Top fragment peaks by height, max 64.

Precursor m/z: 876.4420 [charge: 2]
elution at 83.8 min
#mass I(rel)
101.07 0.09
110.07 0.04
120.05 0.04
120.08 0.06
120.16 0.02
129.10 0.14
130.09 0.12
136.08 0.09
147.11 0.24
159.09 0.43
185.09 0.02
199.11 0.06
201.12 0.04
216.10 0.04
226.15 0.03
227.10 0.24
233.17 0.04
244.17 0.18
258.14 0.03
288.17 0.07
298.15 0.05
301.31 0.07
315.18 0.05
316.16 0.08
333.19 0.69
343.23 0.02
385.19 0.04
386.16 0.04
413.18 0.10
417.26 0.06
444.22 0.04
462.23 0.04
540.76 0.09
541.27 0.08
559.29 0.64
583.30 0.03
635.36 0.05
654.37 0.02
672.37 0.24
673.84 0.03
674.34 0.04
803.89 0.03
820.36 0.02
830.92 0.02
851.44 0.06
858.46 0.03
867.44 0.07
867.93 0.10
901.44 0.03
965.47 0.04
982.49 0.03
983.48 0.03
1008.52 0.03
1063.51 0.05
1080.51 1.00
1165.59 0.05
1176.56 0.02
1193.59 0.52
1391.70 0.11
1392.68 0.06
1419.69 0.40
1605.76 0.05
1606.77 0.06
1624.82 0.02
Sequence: LFRFASENDLPEWK (99%)
Modifications: none | Formula: C82H118N20O23 | Error: +0.9 ppm | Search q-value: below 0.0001
Peak annotations: 147.11: y1; 333.19: y2; 462.23: y3; 559.29: y4; 672.37: y5; 901.44: y7; 417.26: b3; 635.36: b5; 851.44: b7; 1080.51: b9; 540.76: b9^2+; 1193.59: b10; 1419.69: b12; 1605.76: b13; 129.10: y1-H2O; 130.09: y1-NH3; 315.18: y2-H2O; 316.16: y2-NH3; 444.22: y3-H2O; 1176.56: b10-NH3; 233.17: a2; 867.44: precursor-H2O^2+; 867.93: precursor-NH3^2+; 199.11: internal PE-CO; 227.10: internal PE; 413.18: internal PEW; 120.08: imm. F; 159.09: imm. W; 1606.77: b13 isotope

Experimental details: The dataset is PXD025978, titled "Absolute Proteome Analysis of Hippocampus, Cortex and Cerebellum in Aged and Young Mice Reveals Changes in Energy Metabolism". Species of origin: Mus musculus. The sample: strain: C57BL/10J; extract: SDS lysate, MED FASP LysC and trypsin digest. enzyme=trypsin. Instrument = Q Exactive HF; fragmentation = HCD.